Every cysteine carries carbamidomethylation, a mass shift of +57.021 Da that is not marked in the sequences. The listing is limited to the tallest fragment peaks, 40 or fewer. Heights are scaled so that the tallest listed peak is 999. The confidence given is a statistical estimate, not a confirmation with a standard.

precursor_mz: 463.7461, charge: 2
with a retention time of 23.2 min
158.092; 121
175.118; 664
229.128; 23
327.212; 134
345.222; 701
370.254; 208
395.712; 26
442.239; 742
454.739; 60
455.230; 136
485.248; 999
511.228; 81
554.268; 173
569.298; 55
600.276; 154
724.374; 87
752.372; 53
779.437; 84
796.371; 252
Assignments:
m/z 175.118: y1 +R
m/z 485.248: y3 +YF
m/z 600.276: y4 +N(+0.98)
m/z 327.212: b3 +IGR
m/z 442.239: b4 +N(+0.98)
m/z 752.372: b6 +YF
m/z 158.092: y1-NH3
m/z 796.371: y6-NH3
m/z 724.374: a6
m/z 454.739: prec-H2O++
m/z 455.230: prec-NH3++
Proposed sequence: IGRN(+0.98)YFR - 95%
PTMs: deamidation on N4
Molecular formula: C42H63N13O11
Explained intensity: 72%
Cleavages seen: 3 of 6
Precursor neutral mass: 925.478 Da

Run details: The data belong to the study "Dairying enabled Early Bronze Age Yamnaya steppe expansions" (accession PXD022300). Experimental condition: organism: Homo sapiens; material: dental calculus (ancient). Proteolytic enzyme: trypsin. Recorded on Q Exactive HF.